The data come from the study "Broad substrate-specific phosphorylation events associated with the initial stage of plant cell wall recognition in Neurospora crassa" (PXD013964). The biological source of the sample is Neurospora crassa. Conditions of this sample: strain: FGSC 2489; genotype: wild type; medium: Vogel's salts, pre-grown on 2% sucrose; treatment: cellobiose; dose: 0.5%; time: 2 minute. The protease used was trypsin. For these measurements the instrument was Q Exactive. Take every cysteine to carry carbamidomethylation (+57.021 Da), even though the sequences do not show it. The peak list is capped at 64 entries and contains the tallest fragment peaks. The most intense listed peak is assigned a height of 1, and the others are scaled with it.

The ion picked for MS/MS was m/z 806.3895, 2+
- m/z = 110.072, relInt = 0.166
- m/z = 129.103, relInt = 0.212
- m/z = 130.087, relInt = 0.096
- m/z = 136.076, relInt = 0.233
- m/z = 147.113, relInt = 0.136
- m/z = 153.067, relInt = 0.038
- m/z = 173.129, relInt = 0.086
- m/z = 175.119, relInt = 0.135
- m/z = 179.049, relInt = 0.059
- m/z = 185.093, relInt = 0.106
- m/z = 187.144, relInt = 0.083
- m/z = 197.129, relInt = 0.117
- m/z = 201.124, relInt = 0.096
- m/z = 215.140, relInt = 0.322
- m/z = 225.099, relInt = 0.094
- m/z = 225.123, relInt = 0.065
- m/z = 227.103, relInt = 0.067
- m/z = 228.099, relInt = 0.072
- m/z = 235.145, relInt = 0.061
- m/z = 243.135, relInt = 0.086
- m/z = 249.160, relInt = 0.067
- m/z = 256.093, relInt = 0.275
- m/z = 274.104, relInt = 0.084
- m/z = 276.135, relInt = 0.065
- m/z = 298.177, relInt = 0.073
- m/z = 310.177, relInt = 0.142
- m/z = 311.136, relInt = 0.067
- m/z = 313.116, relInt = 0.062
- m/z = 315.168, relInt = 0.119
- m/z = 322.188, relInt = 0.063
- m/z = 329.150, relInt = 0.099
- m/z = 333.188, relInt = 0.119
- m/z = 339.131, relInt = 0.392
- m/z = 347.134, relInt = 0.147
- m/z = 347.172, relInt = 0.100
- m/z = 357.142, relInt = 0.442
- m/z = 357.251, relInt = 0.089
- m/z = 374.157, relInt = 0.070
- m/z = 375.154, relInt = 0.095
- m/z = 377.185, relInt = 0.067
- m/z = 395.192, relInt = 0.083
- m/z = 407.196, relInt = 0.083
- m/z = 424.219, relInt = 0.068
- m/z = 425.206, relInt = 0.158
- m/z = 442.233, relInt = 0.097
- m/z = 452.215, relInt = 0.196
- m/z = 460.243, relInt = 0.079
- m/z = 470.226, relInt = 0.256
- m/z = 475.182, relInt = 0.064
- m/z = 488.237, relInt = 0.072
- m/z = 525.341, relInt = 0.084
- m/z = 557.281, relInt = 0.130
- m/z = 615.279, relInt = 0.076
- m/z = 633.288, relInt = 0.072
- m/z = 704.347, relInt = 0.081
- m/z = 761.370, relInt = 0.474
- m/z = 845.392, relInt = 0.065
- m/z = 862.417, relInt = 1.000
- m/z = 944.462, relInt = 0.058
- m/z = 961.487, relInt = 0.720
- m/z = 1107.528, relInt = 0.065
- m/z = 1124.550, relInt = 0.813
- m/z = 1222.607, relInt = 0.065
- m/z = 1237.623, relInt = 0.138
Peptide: N(+0.98)GTTLYVTGFSHGTR
Assignment confidence: 98%
Mass error: -2.8 ppm | Backbone bonds with an ion: 10 of 14 | Measured neutral mass: 1610.764 Da
Assigned peaks:
175.119  y(1) +R
333.188  y(3) +GT
557.281  y(5) +SH
704.347  y(6) +F
761.370  y(7) +G
862.417  y(8) +T
961.487  y(9) +V
1124.550  y(10) +Y
1237.623  y(11) +L
274.104  b(3) +N(+0.98)GT
375.154  b(4) +T
488.237  b(5) +L
845.392  y(8)-NH3
944.462  y(9)-NH3
1107.528  y(10)-NH3
256.093  b(3)-H2O
357.142  b(4)-H2O
470.226  b(5)-H2O
633.288  b(6)-H2O
460.243  a(5)
173.129  int VT-CO
187.144  int TL-CO
197.129  int TL-H2O
201.124  int VT
215.140  int TL
225.099  int SH
110.072  imm H
136.076  imm Y